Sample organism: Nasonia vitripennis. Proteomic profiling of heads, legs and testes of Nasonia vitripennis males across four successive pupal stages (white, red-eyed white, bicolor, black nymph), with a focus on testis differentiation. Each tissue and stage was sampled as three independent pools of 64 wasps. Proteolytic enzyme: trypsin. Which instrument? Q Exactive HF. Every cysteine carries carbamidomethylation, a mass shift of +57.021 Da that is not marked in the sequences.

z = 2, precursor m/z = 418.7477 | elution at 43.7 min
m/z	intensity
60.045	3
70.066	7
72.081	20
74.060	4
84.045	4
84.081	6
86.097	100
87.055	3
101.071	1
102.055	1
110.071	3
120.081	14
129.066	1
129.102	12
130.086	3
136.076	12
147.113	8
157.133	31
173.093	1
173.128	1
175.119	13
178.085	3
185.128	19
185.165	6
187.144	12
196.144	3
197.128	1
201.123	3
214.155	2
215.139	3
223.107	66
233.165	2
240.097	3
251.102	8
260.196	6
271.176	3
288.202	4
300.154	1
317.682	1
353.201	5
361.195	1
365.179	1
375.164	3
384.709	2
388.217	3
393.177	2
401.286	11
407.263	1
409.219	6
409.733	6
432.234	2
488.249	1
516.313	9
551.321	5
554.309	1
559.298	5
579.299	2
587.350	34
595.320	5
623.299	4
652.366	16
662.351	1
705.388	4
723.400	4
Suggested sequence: LATGSFLK, 99%
Mods: none | Molecular formula: C39H65N9O11 | Share of listed intensity explained: 46% | Bonds covered: 6 of 7 | Precursor neutral mass: 835.481 Da | Stretches of unproven order: G4-S5
Peak assignments: 60.045 S immonium, 74.060 T immonium, 84.081 K-NH3 immonium, 86.097 L/I immonium, 120.081 F immonium, 129.102 y1-H2O, 130.086 y1-NH3, 147.113 y1, 157.133 a2, 173.093 internal-AT, 185.128 b2, 260.196 y2, 317.682 y6-H2O++, 353.201 y7-H2O++, 393.177 internal-TGSF, 407.263 y3, 551.321 y5, 652.366 y6, 705.388 y7-H2O, 723.400 y7